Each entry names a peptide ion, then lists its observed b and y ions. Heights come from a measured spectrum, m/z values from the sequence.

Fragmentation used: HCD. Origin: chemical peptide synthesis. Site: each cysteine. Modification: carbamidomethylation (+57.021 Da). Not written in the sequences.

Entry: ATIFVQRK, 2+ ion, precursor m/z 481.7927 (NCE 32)
(891.541, 2) [y7]
(790.493, 33) [y6]
(677.409, 100) [y5]
(660.372, 8) [b6]
(530.341, 43) [y4]
(446.274, 10) [y7++]
(433.245, 1) [b4]
(431.272, 18) [y3]
(395.750, 19) [y6++]
(339.208, 15) [y5++]
(303.214, 3) [y2]
(286.176, 4) [b3]
(173.092, 13) [b2]
(147.113, 6) [y1]

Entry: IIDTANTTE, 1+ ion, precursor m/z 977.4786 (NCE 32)
(729.378, 20) [b7]
(628.330, 52) [b6]
(514.287, 52) [b5]
(464.199, 27) [y4]
(443.250, 86) [b4]
(342.202, 79) [b3]
(249.108, 77) [y2]
(227.175, 100) [b2]

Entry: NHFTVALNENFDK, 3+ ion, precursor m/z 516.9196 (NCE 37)
(950.458, 5) [y8]
(879.421, 14) [y7]
(783.415, 4) [b7]
(766.337, 60) [y6]
(670.331, 62) [b6]
(652.294, 32) [y5]
(599.294, 33) [b5]
(523.251, 32) [y4]
(500.225, 66) [b4]
(409.208, 33) [y3]
(399.178, 61) [b3]
(262.140, 37) [y2]
(252.109, 100) [b2]
(147.113, 29) [y1]

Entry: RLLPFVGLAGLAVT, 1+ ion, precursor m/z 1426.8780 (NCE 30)
(1307.820, 100) [b13]
(1208.751, 15) [b12]
(1157.693, 9) [y12]
(1137.714, 6) [b11]
(1044.609, 9) [y11]
(1024.630, 11) [b10]
(967.609, 17) [b9]
(896.572, 13) [b8]
(783.488, 8) [b7]
(726.466, 15) [b6]
(627.398, 14) [b5]
(383.277, 24) [b3]

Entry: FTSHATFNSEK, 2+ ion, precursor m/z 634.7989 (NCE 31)
(1122.485, 10) [b10]
(1121.522, 5) [y10]
(1020.474, 34) [y9]
(993.442, 9) [b9]
(933.442, 27) [y8]
(906.410, 9) [b8]
(796.384, 100) [y7]
(792.367, 5) [b7]
(725.346, 43) [y6]
(645.299, 8) [b6]
(624.299, 14) [y5]
(561.265, 47) [y10++]
(544.251, 17) [b5]
(510.741, 55) [y9++]
(477.230, 8) [y4]
(473.214, 13) [b4]
(467.225, 52) [y8++]
(453.709, 2) [b8++]
(363.187, 13) [y3]
(276.155, 7) [y2]
(249.123, 12) [b2]
(147.113, 29) [y1]

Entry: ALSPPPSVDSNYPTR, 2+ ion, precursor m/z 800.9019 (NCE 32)
(1416.675, 2) [y13]
(1329.643, 9) [y12]
(1232.591, 36) [y11]
(1135.538, 36) [y10]
(1038.485, 6) [y9]
(951.453, 4) [y8]
(852.385, 6) [y7]
(737.358, 10) [y6]
(708.841, 3) [y13++]
(665.325, 75) [y12++]
(616.799, 100) [y11++]
(568.273, 17) [y10++]
(536.283, 2) [y4]
(373.219, 3) [y3]
(272.160, 3) [b3]
(185.128, 6) [b2]
(175.119, 2) [y1]

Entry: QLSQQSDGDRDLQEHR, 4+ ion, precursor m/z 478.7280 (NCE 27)
(835.878, 2) [y14++]
(792.362, 3) [y13++]
(728.332, 41) [y12++]
(682.363, 3) [y5]
(672.331, 2) [b6]
(664.303, 100) [y11++]
(620.787, 68) [y10++]
(615.771, 2) [b11++]
(595.282, 2) [y15+++]
(585.299, 3) [b5]
(569.279, 9) [y4]
(563.273, 68) [y9++]
(558.257, 5) [b10++]
(557.587, 12) [y14+++]
(534.763, 4) [y8++]
(528.577, 2) [y13+++]
(485.891, 12) [y12+++]
(477.249, 8) [y7++]
(457.241, 7) [b4]
(443.204, 27) [y11+++]
(441.220, 19) [y3]
(414.194, 28) [y10+++]
(375.851, 17) [y9+++]
(341.685, 9) [y5++]
(329.182, 5) [b3]
(312.178, 16) [y2]
(285.143, 2) [y4++]
(242.150, 8) [b2]
(175.119, 8) [y1]
(156.593, 3) [y2++]

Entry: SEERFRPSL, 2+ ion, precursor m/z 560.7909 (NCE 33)
(805.395, 5) [b6]
(619.356, 15) [y5]
(502.226, 6) [b4]
(495.244, 9) [b8++]
(472.288, 6) [y4]
(452.754, 100) [y7++]
(403.201, 23) [b6++]
(388.232, 24) [y6++]
(346.124, 3) [b3]
(316.187, 17) [y3]
(219.134, 4) [y2]
(217.082, 19) [b2]
(132.102, 6) [y1]

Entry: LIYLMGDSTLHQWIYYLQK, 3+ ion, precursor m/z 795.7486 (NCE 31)
(1391.747, 4) [y10]
(1278.663, 16) [y9]
(1141.604, 16) [y8]
(1136.577, 2) [y18++]
(1080.035, 52) [y17++]
(1013.545, 18) [y7]
(999.495, 26) [b16++]
(998.503, 37) [y16++]
(941.961, 75) [y15++]
(876.441, 56) [y14++]
(847.930, 6) [y13++]
(827.466, 10) [y6]
(790.417, 15) [y12++]
(714.382, 28) [y5]
(696.377, 4) [y10++]
(639.835, 9) [y9++]
(551.319, 25) [y4]
(503.323, 12) [b4]
(390.239, 64) [b3]
(388.255, 29) [y3]
(275.171, 26) [y2]
(227.175, 100) [b2]
(147.113, 14) [y1]

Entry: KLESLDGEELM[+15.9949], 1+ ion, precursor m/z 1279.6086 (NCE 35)
(1114.563, 48) [b10]
(1038.430, 2) [y9]
(1001.479, 65) [b9]
(909.387, 4) [y8]
(872.436, 53) [b8]
(822.355, 3) [y7]
(743.393, 12) [b7]
(709.271, 3) [y6]
(686.372, 100) [b6]
(594.244, 3) [y5]
(571.345, 39) [b5]
(458.261, 13) [b4]
(408.180, 4) [y3]
(371.229, 25) [b3]
(279.137, 23) [y2]
(242.186, 10) [b2]
(166.053, 23) [y1]

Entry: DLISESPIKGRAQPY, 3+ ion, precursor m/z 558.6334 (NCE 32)
(1116.616, 2) [y10]
(1029.584, 9) [y9]
(932.531, 3) [y8]
(819.447, 8) [y7]
(723.391, 99) [y13++]
(698.383, 1) [b13++]
(691.352, 13) [y6]
(666.849, 100) [y12++]
(623.333, 9) [y11++]
(558.812, 39) [y10++]
(515.296, 20) [y9++]
(410.227, 1) [y7++]
(342.202, 4) [b3]
(279.134, 40) [y2]
(229.118, 39) [b2]
(182.081, 5) [y1]